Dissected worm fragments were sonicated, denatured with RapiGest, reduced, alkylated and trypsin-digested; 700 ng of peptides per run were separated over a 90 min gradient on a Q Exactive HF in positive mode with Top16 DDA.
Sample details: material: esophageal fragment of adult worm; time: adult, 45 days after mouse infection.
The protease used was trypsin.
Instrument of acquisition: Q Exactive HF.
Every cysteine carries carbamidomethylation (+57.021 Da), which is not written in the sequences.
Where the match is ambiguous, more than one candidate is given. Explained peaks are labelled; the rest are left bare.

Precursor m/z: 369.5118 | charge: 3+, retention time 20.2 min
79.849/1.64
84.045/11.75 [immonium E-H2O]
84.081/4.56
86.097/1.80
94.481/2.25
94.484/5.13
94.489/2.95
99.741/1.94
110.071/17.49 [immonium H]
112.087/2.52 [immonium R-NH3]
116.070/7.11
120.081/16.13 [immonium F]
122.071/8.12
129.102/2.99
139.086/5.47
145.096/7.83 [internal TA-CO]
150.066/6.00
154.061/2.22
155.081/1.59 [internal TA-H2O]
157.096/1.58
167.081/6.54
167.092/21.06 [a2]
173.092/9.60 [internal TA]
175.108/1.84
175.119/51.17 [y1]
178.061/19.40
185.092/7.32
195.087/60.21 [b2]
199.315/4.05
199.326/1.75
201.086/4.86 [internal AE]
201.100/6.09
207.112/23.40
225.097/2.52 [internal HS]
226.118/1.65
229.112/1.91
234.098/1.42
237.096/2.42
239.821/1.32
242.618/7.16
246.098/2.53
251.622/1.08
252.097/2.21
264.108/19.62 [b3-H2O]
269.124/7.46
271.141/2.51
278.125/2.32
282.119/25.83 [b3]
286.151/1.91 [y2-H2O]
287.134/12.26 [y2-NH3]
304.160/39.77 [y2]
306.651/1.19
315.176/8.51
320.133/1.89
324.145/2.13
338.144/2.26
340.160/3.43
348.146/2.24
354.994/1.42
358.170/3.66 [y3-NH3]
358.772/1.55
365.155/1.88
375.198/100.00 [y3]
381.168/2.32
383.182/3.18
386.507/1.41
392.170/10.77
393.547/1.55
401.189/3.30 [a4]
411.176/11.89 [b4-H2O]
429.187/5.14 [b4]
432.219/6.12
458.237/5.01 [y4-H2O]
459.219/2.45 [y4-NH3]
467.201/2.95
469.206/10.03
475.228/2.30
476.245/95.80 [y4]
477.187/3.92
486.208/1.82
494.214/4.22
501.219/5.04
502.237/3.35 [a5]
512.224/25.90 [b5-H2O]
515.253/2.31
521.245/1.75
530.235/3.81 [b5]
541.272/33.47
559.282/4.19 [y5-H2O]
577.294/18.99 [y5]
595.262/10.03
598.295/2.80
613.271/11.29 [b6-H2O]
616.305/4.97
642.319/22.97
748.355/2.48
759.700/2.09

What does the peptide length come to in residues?
10 amino acid residues.

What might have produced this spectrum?
GHSFTTTAER
Posterior probability: 99%

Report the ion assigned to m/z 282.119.
The peak at m/z 282.119 is the ion b3, which here means the first 3 residues (GHS), charge 1+.